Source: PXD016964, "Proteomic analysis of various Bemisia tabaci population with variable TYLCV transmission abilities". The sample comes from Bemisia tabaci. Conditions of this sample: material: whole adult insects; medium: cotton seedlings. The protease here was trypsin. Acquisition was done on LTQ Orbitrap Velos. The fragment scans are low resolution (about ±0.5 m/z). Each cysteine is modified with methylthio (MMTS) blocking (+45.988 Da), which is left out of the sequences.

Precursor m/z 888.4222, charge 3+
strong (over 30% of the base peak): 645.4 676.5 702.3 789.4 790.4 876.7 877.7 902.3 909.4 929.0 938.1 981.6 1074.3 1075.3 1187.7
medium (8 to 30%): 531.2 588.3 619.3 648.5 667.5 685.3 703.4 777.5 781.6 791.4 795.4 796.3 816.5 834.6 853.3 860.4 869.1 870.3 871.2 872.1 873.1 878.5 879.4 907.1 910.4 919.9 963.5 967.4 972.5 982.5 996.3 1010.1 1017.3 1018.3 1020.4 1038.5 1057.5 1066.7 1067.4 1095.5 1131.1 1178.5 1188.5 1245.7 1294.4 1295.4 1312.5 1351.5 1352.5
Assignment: TISHVEEISSTQGGYGDLSGGGGAIDR
Chance of being right: 99%
Mods: none; Molecular formula: C110H175N33O44; Theoretical neutral mass: 2662.2471 Da; Error: -0.9 ppm; Share of listed intensity explained: 67%; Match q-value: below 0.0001; Source protein: Uncharacterized protein (BEMITA_LOCUS10845, A0A9P0AGF2); Species: Bemisia tabaci; Measured neutral mass: 2662.245 Da; Residues whose order the peaks leave open: T1-I8, S10-Q12, D26-R27
Fragment annotation: y5 (531.2) | y6 (588.3) | y13(2+) (619.3) | y7 (645.4) | y15(2+) (676.5) | b13(2+) or y8-17 (685.3) | y8 (702.3) | y8 isotope (703.4) | y9 (789.4) | y9 isotope (790.4) | b15(2+) (795.4) | y18(2+) (834.6) | y10 (902.3) | b8 (909.4) | b8 isotope (910.4) | b18-18(2+) (929.0) | b18(2+) (938.1) | b19-18(2+) (972.5) | b19(2+) (981.6) | b9 (996.3) | b20(2+) (1010.1) | y11 (1017.3) | y11 isotope (1018.3) | b21(2+) (1038.5) | y12 (1074.3) | y12 isotope (1075.3) | b23(2+) (1095.5) | b24(2+) (1131.1) | b25(2+) (1187.7) | y14 (1294.4) | y14 isotope (1295.4) | b12 (1312.5) | y15 (1351.5) | y15 isotope (1352.5)